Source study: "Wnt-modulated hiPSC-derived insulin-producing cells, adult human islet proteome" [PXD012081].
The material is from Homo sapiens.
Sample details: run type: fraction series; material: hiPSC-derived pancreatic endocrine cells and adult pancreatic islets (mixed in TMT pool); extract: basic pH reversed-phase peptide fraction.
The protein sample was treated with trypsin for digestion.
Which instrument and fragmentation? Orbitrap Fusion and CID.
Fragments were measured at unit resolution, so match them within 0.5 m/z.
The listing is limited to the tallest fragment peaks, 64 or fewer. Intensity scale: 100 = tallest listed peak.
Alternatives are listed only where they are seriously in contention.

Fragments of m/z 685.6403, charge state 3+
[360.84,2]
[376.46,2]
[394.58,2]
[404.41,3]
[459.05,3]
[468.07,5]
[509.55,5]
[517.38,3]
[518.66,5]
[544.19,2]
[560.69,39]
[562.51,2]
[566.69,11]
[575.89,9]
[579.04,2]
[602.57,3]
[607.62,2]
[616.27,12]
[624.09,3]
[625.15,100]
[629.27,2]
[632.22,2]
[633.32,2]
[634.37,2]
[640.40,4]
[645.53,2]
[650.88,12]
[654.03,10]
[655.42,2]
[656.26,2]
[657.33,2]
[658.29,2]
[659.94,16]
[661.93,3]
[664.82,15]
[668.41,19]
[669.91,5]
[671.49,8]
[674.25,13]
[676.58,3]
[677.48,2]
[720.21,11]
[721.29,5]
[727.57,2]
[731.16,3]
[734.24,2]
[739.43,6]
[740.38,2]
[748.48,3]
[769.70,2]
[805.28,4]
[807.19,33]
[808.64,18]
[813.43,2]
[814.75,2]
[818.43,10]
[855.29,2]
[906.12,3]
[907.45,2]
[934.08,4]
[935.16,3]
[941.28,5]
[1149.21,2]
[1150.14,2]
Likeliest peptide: (tmt)-C(cam)WGTAETNVSC(cam)PQC(cam)R, probability 99%
Formula: C80[13C]4H132N25[15N]O28S3
Precursor mass error: +1.0 ppm
Measured neutral mass: 2053.899 Da
Residues the ladder does not order: C1-G3, E6-V9, C11-R15
Assignments:
y5 720.21
y6 807.19
b3 633.32
b4 734.24
b5 805.28
b9²⁺ 625.15
b10²⁺ 668.41
b8-H2O²⁺ or b8-NH3²⁺ 566.69
y5 isotope 721.29